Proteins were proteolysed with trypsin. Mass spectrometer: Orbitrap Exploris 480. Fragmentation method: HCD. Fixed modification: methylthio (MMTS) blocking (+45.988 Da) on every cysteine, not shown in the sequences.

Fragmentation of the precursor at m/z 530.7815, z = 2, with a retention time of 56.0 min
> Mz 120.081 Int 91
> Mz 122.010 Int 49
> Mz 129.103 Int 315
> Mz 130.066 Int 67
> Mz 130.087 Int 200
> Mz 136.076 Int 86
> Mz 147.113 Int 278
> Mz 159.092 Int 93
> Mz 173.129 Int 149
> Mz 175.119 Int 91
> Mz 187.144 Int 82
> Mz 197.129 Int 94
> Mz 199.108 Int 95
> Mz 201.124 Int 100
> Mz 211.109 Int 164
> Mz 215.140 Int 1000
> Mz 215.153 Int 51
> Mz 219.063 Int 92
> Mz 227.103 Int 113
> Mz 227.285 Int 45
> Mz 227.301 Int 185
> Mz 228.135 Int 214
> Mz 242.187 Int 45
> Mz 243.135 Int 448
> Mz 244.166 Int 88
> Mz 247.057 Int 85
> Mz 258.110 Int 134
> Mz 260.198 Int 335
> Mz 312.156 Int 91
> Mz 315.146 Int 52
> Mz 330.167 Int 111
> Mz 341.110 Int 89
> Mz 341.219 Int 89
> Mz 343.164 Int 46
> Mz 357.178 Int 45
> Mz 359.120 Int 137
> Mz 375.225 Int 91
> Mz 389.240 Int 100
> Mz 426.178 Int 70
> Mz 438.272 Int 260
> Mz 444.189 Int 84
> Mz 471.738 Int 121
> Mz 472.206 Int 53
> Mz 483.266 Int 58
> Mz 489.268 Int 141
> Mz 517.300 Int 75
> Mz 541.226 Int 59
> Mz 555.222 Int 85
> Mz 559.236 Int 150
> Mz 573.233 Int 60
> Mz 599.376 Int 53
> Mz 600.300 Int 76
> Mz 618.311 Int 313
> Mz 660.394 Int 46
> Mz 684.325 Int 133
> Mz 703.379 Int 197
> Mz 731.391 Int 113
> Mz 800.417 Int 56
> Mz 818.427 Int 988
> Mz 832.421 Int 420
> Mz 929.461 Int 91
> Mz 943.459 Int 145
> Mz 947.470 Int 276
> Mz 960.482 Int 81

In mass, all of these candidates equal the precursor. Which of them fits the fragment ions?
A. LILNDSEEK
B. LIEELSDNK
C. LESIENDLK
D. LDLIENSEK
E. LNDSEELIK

Answer: C
b and y ions matched in the spectrum: 2 for A, 3 for B, 10 for C, 2 for D and 6 for E.

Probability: 0.99
Peak identities: 215.140 a2; 818.427 y7; 243.135 b2; 260.198 y2; 129.103 y1-18; 618.311 y5; 147.113 y1; 947.470 y8; 130.087 y1-17; 173.129 internal SI-28; 489.268 y4; 359.120 internal END; 731.391 y6; 330.167 b3; 201.124 internal SI; 929.461 y8-18; 375.225 y3; 312.156 b3-18; 341.110 internal END-18; 600.300 y5-18; 800.417 y7-18; 472.206 internal IEND; 343.164 internal NDL; 242.187 y2-18; 357.178 internal IEN